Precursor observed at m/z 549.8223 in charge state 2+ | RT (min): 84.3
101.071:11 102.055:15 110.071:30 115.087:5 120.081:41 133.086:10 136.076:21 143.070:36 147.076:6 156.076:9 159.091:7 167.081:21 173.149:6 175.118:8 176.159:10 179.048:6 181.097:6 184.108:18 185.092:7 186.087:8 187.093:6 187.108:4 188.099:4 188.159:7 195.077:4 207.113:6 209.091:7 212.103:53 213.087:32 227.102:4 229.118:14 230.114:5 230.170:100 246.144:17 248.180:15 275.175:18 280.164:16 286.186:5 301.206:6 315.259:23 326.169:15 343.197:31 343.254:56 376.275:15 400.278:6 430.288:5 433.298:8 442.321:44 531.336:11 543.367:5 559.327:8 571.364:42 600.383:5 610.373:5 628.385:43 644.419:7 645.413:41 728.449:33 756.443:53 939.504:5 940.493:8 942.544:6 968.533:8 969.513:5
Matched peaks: y2 (246.144) | y3 (343.197) | b1 (343.254) | b2 (442.321) | b3 (571.364) | b4 (628.385) | b5 (756.443) | y2-17 (229.118) | y3-17 (326.169) | b4-18 (610.373) | a1 (315.259) | a3 (543.367) | a5 (728.449) | imm Q (101.071) | imm E (102.055) | cleaved tag (230.170)
Ranking: {"(tmt)-IVEGQPNL": "99%"}
Modified residues: a TMT 6/10/11-plex tag on the N-terminus
Formula: C46[13C]4H84N11[15N]O15
Calculated monoisotopic mass: 1097.6284 Da
Precursor mass error: +1.5 ppm
From protein: Polymeric immunoglobulin receptor (PIGR, A0A9L0T780)
Measured neutral mass: 1097.630 Da
Order taken from the database: N7-L8

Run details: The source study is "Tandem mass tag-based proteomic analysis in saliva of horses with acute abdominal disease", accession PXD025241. Organism of origin: Equus caballus. The sample: material: saliva; mixed conditions: acute abdominal disease and healthy horses with pooled internal standard. The proteins had been digested by trypsin. The mass spectrometer used for acquisition was Q Exactive Plus.